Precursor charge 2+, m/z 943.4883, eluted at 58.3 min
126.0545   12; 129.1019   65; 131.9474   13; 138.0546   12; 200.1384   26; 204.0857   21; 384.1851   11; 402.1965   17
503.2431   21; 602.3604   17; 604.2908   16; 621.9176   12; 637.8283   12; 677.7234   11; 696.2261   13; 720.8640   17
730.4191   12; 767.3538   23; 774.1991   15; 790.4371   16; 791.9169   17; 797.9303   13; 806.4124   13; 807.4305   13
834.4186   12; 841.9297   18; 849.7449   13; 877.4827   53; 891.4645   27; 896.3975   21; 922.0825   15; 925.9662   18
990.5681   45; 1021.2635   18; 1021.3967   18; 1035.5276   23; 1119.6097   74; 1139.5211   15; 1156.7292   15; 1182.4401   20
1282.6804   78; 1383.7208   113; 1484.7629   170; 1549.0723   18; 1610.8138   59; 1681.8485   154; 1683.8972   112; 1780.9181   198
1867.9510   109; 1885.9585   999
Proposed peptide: SDAKTTYEIFQRGLAVS [high, 99%]
Error: +2.1 ppm
Share of listed intensity explained: 80%
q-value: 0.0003
Observed mass: 1884.962 Da
Residues the ladder does not order: S1-D2, A3-K4, G13-L14
Assigned peaks:
ion	m/z
y6	602.3604
y7	730.4191
y8	877.4827
y9	990.5681
y10	1119.6097
y11	1282.6804
y12	1383.7208
y13	1484.7629
y15	1683.8972
b4	402.1965
b5	503.2431
b6	604.2908
b7	767.3538
b8	896.3975
b12²⁺	720.8640
b14	1610.8138
b15	1681.8485
b16	1780.9181
y14-H2O²⁺	797.9303
b4-H2O	384.1851
b10-NH3	1139.5211
precursor	1885.9585
internal AK	200.1384

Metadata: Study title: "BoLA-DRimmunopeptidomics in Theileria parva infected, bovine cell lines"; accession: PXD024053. This sample is of Bos taurus origin. Which protease was used? None; the peptides were measured undigested.